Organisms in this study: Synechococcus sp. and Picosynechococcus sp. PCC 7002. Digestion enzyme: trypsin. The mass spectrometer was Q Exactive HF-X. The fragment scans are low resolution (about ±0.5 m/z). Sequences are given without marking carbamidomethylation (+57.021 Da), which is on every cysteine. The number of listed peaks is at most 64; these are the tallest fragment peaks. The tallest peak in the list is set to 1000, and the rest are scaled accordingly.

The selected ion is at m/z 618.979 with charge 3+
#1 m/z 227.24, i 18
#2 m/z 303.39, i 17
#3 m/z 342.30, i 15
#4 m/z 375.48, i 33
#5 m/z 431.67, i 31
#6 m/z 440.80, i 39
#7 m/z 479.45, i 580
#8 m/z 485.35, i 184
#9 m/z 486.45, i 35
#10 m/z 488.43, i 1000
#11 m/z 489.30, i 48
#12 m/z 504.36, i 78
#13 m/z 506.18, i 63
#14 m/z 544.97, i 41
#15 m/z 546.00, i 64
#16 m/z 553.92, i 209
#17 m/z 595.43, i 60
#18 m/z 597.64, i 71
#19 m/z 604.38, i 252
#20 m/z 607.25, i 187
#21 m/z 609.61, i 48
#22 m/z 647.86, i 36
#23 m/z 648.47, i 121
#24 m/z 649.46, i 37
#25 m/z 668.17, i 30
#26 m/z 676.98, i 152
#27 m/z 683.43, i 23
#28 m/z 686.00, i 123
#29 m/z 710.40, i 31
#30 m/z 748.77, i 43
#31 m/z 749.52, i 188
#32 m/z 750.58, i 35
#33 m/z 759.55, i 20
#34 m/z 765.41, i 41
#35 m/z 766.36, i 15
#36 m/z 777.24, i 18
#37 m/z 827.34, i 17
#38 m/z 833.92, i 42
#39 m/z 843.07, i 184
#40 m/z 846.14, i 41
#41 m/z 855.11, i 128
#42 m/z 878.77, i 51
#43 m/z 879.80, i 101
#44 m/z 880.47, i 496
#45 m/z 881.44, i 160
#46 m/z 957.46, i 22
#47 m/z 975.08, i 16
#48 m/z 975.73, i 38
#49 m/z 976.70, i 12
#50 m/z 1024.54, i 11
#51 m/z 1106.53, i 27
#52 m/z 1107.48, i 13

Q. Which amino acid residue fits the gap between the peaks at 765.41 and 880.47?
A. The spacing comes out at 115.06. That corresponds to aspartate (D), residue mass 115.03.

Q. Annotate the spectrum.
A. 485.35 y_4 | 648.47 y_5 +Y | 749.52 y_6 +T | 375.48 y_6^2+ | 975.73 y_8 +PE | 488.43 y_8^2+ | 546.00 y_9^2+ +D | 843.07 y_15^2+ | 765.41 b_8 | 880.47 b_9 +D | 440.80 b_9^2+ | 1106.53 b_11 +PE | 553.92 b_11^2+ | 604.38 b_12^2+ +T | 686.00 b_13^2+ +Y | 855.11 b_16^2+ +PLQ | 479.45 y_8-H2O^2+ | 544.97 b_11-H2O^2+ | 676.98 b_13-H2O^2+ | 846.14 b_16-H2O^2+ | 486.45 y_4 isotope | 649.46 y_5 isotope | 750.58 y_6 isotope | 766.36 b_8 isotope | 881.44 b_9 isotope | 976.70 y_8 isotope | 1107.48 b_11 isotope

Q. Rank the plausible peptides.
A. AVTVHGEADPETYPLQK [very high, 99%]

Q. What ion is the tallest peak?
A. Ion y_8^2+ is the peak at m/z 488.43: the last 8 residues (PETYPLQK), charge 2+.

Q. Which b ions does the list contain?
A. b8, b9, b11, b12, b13 and b16.

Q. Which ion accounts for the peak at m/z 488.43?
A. The peak at m/z 488.43 comes from y_8^2+, that is, the last 8 residues (PETYPLQK), charge 2+.

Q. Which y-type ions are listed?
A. y4, y5, y6, y8, y9 and y15.